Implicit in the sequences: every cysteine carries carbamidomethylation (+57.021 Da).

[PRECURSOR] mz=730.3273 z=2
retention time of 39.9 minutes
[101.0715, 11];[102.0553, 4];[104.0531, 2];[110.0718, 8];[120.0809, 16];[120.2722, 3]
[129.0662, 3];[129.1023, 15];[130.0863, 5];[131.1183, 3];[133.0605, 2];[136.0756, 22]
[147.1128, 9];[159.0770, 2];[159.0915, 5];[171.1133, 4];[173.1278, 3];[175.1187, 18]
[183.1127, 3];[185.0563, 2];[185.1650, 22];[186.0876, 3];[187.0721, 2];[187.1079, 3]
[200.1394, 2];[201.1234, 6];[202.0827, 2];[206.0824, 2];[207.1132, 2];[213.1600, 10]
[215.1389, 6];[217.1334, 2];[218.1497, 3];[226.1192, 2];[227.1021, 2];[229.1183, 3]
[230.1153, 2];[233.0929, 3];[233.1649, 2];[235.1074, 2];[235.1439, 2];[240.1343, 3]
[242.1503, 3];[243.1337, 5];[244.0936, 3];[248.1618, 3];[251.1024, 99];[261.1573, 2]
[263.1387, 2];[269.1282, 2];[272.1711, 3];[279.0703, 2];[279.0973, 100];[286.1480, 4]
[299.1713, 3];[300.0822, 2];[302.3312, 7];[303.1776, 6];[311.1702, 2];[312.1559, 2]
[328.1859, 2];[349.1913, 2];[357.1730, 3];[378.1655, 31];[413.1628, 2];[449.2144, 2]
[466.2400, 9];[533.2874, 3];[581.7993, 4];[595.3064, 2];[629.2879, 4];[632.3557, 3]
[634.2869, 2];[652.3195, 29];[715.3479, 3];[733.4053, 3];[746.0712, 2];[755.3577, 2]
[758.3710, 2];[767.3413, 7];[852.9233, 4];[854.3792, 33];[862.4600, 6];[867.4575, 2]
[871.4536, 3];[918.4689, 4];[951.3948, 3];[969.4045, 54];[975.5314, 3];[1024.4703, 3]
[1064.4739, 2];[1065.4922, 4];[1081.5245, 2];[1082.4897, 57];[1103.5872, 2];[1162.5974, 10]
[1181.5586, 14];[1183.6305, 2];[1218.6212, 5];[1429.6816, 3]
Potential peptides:
#1 DYVLDSDWYQR, 0.99
Modifications: none
Formula: C66H90N16O22
Monoisotopic mass: 1458.6416 Da
Cleavages seen: 9 of 10
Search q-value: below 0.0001
Neutral mass: 1458.640 Da
Order not fixed by the main ion series: D1-Y2
Peak identities: Imm-Q 101.0715, Imm-Y 136.0756, Imm-W 159.0915, y1 175.1187, VL-CO internal 185.1650, LD-CO internal 201.1234, VL internal 213.1600, LD internal 229.1183, YV-CO internal 235.1439, a2 251.1024, YV internal 263.1387, b2 279.0973, y2-NH3 286.1480, y2 303.1776, VLD internal 328.1859, b3 378.1655, y3-NH3 449.2144, y3 466.2400, y4 652.3195, y5 767.3413, y6 854.3792, y7-H2O 951.3948, y7 969.4045, y8-H2O 1064.4739, y8 1082.4897, y9 1181.5586
Another precursor seems to contribute: IGQPFGDNALVMAK [z=2] - y1 147.1128, b2 171.1133, y2 218.1497, b3 299.1713, y3 349.1913, y9 918.4689, y11 1162.5974

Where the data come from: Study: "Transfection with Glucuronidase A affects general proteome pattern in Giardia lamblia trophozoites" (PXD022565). The sample material stems from Giardia duodenalis assemblage B. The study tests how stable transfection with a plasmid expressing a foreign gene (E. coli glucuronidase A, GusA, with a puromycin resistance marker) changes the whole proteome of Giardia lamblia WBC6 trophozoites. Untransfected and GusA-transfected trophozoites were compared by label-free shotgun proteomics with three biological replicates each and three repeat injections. Sample details: strain: WBC6; material: trophozoites; genotype: wild type (untransfected); medium: modified TYI-S-33. Peptides were produced with trypsin as the protease. Instrument = Q Exactive HF; fragmentation = HCD.